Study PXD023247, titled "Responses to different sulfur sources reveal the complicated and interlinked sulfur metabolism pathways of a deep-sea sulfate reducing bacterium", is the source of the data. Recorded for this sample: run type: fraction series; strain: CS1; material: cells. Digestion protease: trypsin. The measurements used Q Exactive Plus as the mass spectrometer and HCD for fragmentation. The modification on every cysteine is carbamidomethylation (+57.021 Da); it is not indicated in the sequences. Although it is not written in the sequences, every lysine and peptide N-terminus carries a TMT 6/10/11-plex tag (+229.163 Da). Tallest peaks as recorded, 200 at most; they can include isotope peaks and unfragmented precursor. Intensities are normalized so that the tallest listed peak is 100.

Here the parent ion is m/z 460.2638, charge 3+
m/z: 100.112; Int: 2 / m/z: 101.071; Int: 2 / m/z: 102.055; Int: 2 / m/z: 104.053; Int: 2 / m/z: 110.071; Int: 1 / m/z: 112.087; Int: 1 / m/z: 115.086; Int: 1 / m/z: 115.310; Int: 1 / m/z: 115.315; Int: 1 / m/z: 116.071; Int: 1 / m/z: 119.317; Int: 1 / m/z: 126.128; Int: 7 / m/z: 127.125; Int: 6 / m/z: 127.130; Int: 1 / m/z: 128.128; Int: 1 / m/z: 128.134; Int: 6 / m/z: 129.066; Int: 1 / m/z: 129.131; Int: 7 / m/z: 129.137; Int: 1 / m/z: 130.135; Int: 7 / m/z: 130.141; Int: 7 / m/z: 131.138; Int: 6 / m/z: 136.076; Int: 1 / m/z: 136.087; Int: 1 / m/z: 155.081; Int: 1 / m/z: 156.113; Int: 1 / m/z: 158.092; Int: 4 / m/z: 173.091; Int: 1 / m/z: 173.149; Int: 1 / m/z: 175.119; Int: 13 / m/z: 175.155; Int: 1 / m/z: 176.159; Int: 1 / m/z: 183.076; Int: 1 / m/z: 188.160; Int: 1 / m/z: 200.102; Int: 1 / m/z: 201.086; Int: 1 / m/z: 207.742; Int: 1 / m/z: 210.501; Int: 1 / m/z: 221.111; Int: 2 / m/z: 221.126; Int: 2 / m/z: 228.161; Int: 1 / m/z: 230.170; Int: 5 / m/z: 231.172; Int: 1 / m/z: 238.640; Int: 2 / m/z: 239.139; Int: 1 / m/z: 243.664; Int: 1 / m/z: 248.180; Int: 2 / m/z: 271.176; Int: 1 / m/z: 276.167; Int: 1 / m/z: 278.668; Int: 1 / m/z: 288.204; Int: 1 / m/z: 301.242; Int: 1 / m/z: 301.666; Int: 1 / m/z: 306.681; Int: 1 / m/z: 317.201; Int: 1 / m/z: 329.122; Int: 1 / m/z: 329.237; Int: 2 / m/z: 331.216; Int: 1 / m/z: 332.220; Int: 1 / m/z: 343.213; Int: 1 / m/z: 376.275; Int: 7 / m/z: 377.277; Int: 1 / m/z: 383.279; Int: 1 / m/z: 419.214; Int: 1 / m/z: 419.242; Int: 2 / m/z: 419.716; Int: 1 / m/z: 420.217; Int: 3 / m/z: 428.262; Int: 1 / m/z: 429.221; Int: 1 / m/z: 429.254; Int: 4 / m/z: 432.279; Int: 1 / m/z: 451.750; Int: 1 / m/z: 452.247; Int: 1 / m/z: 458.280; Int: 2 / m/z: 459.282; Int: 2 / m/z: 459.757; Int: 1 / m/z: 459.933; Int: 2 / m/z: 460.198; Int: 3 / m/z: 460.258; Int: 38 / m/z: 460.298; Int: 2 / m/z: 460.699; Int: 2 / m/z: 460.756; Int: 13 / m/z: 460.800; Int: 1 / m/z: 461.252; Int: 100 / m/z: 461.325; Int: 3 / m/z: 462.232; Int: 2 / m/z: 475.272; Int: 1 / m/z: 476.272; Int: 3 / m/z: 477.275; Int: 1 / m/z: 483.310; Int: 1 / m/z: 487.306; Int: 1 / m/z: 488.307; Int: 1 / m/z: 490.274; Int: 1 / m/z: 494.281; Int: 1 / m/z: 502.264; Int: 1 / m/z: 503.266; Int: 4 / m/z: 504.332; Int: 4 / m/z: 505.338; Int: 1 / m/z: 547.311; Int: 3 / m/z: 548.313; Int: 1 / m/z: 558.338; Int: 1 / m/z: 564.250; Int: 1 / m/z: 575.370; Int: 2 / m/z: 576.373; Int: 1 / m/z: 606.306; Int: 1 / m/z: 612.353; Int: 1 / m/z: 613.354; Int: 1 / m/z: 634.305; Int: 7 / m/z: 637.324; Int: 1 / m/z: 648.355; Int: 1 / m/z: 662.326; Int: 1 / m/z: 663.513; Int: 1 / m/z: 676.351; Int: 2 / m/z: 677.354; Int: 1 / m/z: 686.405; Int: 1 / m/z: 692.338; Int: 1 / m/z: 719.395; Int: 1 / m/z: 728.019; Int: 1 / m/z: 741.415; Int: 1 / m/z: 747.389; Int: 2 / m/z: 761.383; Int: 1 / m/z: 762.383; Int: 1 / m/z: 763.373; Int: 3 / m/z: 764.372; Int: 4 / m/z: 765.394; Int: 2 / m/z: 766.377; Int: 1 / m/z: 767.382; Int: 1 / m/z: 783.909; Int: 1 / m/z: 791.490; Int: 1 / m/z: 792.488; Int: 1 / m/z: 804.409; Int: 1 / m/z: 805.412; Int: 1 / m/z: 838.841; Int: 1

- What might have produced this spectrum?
  VM[Oxidation]AEQAQK (confidence 99%)

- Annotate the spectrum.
  376.28 is y1 | 504.33 is y2 | 575.37 is y3 | 329.24 is b1 | 476.27 is b2 | 547.31 is b3 | 676.35 is b4 | 804.41 is b5 | 487.31 is y2-NH3 | 558.34 is y3-NH3 | 686.41 is y4-NH3 | 483.31 is b3-CH4SO | 612.35 is b4-CH4SO | 301.24 is a1 | 648.36 is a4 | 101.07 is imm(Q) | 102.06 is imm(E) | 104.05 is imm(M) | 230.17 is intact tag | 126.13 is reporter ion | 127.13 is reporter ion | 127.13 is reporter ion | 128.13 is reporter ion | 128.13 is reporter ion | 129.13 is reporter ion | 129.14 is reporter ion | 130.14 is reporter ion | 130.14 is reporter ion | 131.14 is reporter ion | 231.17 is intact tag isotope | 377.28 is y1 isotope | 477.28 is b2 isotope | 488.31 is y2-NH3 isotope | 505.34 is y2 isotope | 548.31 is b3 isotope | 576.37 is y3 isotope | 613.35 is b4-CH4SO isotope | 677.35 is b4 isotope | 805.41 is b5 isotope